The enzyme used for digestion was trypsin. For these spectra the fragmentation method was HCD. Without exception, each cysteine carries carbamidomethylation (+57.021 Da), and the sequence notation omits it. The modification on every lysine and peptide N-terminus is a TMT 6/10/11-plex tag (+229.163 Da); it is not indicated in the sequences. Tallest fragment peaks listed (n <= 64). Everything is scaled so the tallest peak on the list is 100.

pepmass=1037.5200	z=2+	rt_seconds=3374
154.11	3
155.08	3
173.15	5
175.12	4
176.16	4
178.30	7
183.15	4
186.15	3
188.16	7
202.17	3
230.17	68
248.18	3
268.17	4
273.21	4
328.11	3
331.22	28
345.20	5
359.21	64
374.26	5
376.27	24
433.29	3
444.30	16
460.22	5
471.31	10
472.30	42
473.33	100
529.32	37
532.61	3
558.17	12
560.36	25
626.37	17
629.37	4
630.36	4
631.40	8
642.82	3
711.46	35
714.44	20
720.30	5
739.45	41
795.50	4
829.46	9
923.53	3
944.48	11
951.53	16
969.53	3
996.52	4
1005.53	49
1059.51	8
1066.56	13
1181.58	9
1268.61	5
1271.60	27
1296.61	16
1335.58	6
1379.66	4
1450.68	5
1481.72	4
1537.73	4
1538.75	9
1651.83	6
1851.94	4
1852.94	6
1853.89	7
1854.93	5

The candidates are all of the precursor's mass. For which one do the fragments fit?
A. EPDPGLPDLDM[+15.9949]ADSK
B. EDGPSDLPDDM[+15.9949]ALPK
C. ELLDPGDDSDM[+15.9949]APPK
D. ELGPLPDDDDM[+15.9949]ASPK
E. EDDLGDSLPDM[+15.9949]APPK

Chosen: D (ELGPLPDDDDM[+15.9949]ASPK). Matched ions (b and y): 2 for A, 3 for B, 4 for C, 13 for D and 3 for E.

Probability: 0.99
Fragment matches: 155.08: int(GP) | 230.17: cleaved tag | 268.17: int(LGP) | 328.11: int(PDD) | 331.22: a(1) | 359.21: b(1) | 376.27: y(1) | 444.30: a(2) | 472.30: b(2) | 473.33: y(2) | 529.32: b(3) | 558.17: int(PDDDD) | 560.36: y(3) | 626.37: b(4) | 631.40: y(4) | 711.46: a(5) | 714.44: y(5)-64 | 739.45: b(5) | 829.46: y(6)-64 | 944.48: y(7)-64 | 951.53: b(7) | 1005.53: parent-64(2+) | 1059.51: y(8)-64 | 1066.56: b(8) | 1181.58: b(9) | 1268.61: a(10) | 1271.60: y(10)-64 | 1296.61: b(10) | 1379.66: b(11)-64 | 1537.73: b(13)-64 | 1538.75: y(13)-64 | 1651.83: y(14)-64